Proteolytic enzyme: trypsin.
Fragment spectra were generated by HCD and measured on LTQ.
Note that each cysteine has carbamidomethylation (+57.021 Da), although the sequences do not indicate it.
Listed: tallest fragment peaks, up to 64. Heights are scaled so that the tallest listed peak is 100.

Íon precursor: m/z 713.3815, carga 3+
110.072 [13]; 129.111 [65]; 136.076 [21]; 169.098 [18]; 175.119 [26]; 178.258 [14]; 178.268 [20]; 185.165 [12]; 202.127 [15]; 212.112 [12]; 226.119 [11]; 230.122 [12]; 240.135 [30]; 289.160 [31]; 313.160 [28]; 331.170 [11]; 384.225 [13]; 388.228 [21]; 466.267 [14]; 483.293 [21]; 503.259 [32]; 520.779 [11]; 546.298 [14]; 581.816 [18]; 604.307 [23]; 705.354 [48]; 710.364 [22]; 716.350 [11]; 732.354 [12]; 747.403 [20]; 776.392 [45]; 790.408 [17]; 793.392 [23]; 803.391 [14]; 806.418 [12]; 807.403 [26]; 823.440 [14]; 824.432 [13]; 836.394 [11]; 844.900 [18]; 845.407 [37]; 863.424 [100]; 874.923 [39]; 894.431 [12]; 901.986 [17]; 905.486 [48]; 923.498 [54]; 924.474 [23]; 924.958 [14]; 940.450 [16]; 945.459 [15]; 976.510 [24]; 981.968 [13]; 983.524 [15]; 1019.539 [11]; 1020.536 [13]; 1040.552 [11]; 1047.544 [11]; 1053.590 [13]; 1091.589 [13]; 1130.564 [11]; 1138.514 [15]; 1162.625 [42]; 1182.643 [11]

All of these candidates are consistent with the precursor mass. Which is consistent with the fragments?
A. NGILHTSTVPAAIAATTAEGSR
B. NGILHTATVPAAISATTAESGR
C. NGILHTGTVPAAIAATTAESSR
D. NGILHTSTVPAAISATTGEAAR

Choose D, NGILHTSTVPAAISATTGEAAR. Per candidate, the matched b and y ions number 11 for A, 1 for B, 1 for C and 14 for D.

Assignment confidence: 0.99
Fragment annotation: 175.119 = y1; 503.259 = y5; 604.307 = y6; 705.354 = y7; 776.392 = y8; 863.424 = y9; 976.510 = y10; 1047.544 = y11; 824.432 = b8; 923.498 = b9; 1091.589 = b11; 546.298 = b11++; 1162.625 = b12; 581.816 = b12++; 845.407 = y9-H2O; 806.418 = b8-H2O; 807.403 = b8-NH3; 905.486 = b9-H2O; 169.098 = internal PA; 240.135 = internal PAA; 110.072 = H immonium